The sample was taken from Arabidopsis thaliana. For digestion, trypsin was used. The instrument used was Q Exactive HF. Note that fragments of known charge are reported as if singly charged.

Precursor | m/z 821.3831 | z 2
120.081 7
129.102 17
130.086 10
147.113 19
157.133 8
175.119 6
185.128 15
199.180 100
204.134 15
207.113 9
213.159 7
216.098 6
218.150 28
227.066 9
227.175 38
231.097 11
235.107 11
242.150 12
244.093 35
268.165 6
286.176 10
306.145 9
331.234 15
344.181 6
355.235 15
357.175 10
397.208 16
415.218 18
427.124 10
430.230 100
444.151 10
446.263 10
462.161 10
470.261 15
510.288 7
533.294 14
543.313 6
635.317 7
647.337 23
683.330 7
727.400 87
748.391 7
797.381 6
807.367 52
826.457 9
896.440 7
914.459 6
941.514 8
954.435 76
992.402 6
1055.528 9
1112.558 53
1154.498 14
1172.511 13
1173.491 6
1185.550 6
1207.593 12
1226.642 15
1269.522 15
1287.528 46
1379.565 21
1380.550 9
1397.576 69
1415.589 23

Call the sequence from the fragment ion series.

The uncharged mass of the precursor at m/z 821.3831 (2+) is 1640.752 Da.

y ladder from the C-terminus, baseline water + proton = 19.018:
y1 147.113: +128.095 = K
y2 218.150: +71.037 = A
y3 331.234: +113.084 = L/I
y4 446.263: +115.029 = D
y5 533.294: +87.031 = S
y6 647.337: +114.043 = N
y7 807.367: +160.030 = C(+57.02)
y8 954.435: +147.068 = F
y? 1172.511: +218.076 = possibly A + M(+15.99), or M + S
y? 1287.528: +115.017 = D
y? 1415.589: +128.061 = Q
Going from the last y ion to the whole peptide (MH+): 226.17 = a gap consistent with L/I + L/I

In the b series, reading runs from the N-terminus and begins at a proton (1.007):
b2 227.175: +226.168 = a gap consistent with L/I + L/I
b3 355.235: +128.060 = Q
b4 470.261: +115.026 = D

Sequence with mass gaps: [226.168 Da]QD[218.076 Da]FC(+57.02)NSDLAK. Leu and Ile weigh the same, so both are written L.

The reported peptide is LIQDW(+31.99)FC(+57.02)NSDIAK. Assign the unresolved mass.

The gap of 226.168 is LI, calculated 226.168.
The gap of 218.076 is W(+31.99), calculated 218.069.
The whole peptide comes to 1640.750 Da, against 1640.752 measured.

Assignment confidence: 90%
Matched peaks: 120.081: imm(F), 129.102: y1-H2O, 130.086: y1-NH3, 147.113: y1, 157.133: IA-CO internal, 185.128: IA internal, 199.180: a2, 216.098: QD-CO internal, 218.150: y2, 227.175: b2, 242.150: IQ internal, 244.093: QD internal, 331.234: y3, 355.235: b3, 357.175: IQD internal, 446.263: y4, 462.161: QDW(+31.99) internal, 470.261: b4, 533.294: y5, 647.337: y6, 807.367: y7, 954.435: y8, 1154.498: y9-H2O, 1172.511: y9, 1269.522: y10-H2O, 1287.528: y10, 1397.576: y11-H2O, 1415.589: y11